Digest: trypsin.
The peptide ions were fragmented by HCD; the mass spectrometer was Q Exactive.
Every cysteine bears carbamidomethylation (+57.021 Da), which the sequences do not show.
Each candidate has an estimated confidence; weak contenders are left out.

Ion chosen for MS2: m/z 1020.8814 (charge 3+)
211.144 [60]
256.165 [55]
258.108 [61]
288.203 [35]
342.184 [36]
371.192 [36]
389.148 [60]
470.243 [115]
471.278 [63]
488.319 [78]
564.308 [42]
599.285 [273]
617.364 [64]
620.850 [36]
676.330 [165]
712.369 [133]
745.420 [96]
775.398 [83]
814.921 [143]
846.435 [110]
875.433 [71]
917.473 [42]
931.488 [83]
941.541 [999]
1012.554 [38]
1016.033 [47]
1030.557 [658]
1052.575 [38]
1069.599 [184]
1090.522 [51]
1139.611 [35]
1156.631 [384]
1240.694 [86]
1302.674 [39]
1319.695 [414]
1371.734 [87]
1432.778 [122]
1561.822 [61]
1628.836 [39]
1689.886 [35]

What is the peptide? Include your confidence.
IAAVGKDEFVPLMQEIYSQPVQESLIR
Match confidence: 90%
Other candidates: none

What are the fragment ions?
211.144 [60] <internal PL>
256.165 [55] <b3>
258.108 [61] <internal QE>
288.203 [35] <y2>
342.184 [36] <internal PLM>
371.192 [36] <internal QEI>
389.148 [60] <internal MQE>
470.243 [115] <internal PLMQ>
471.278 [63] <y8++>
488.319 [78] <y4>
564.308 [42] <b11++>
599.285 [273] <internal PLMQE>
617.364 [64] <y5>
620.850 [36] <b12++>
676.330 [165] <?>
712.369 [133] <internal PLMQEI>
745.420 [96] <y6>
775.398 [83] <?>
814.921 [143] <b15++>
846.435 [110] <?>
875.433 [71] <?>
917.473 [42] <?>
931.488 [83] <b9>
941.541 [999] <y8>
1012.554 [38] <b10-H2O>
1016.033 [47] <y17++>
1030.557 [658] <b10>
1052.575 [38] <y9-NH3>
1069.599 [184] <y9>
1090.522 [51] <?>
1139.611 [35] <y10-NH3>
1156.631 [384] <y10>
1240.694 [86] <b12>
1302.674 [39] <y11-NH3>
1319.695 [414] <y11>
1371.734 [87] <b13>
1432.778 [122] <y12>
1561.822 [61] <y13>
1628.836 [39] <b15>
1689.886 [35] <y14>

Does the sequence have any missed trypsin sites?
Total missed: 1 (after K6).

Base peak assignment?
Assignment for m/z 941.541: y8, i.e. the last 8 residues (PVQESLIR), charge 1+.

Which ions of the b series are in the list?
b3, b9, b10, b11, b12, b13 and b15.